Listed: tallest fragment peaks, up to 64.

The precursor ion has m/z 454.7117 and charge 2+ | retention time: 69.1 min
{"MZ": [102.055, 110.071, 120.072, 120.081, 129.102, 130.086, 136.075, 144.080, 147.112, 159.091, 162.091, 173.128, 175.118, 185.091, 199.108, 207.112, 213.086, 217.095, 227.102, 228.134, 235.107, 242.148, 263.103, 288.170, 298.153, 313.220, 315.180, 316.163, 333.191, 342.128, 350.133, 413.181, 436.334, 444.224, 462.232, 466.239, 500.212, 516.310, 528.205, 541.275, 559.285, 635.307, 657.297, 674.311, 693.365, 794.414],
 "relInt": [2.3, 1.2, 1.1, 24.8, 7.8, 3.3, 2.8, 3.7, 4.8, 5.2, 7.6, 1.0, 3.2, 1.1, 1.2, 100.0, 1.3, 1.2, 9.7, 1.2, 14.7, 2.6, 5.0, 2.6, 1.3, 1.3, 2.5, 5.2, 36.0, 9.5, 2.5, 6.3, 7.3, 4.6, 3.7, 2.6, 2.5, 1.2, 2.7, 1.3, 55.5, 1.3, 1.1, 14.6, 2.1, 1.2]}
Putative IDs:
- SFDPEWK (prob. 99%)
PTMs: none
Chemical formula: C43H57N9O13
Calculated mass: 907.4076 Da
Mass error: +1.4 ppm
Bonds covered: 5 of 6
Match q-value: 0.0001
Source protein: Ribosomal protein S6 modification protein-related protein (VC_2333, Q9KPN3)
Residues: 300-306
Stretches of unproven order: S1-F2
Fragment ions: {"a2": 207.11, "y4": 559.29, "y2": 333.19, "imm F": 120.08, "b2": 235.11, "y5": 674.31, "PE internal": 227.10, "DPE internal": 342.13, "y1-H2O": 129.10, "PEW internal": 413.18, "imm W": 159.09, "y2-NH3": 316.16, "FD internal": 263.10, "y1": 147.11, "y3-H2O": 444.22, "y3": 462.23, "y1-NH3": 130.09, "DPEW internal": 528.21, "b3": 350.13, "y2-H2O": 315.18, "imm E": 102.06, "y4-H2O": 541.28, "DP internal": 213.09, "PE-CO internal": 199.11, "b2-H2O": 217.10, "DP-CO internal": 185.09}

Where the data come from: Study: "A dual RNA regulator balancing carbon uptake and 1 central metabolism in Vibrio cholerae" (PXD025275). The material is from Vibrio cholerae O1 biovar El Tor str. N16961. The sample: material: cell lysate immunoprecipitate; genotype: wild type with empty vector control; treatment: anti-FLAG pull-down; medium: LB; time: mid-log phase. The digesting enzyme was trypsin. Spectra from Q Exactive Plus, fragmentation method HCD.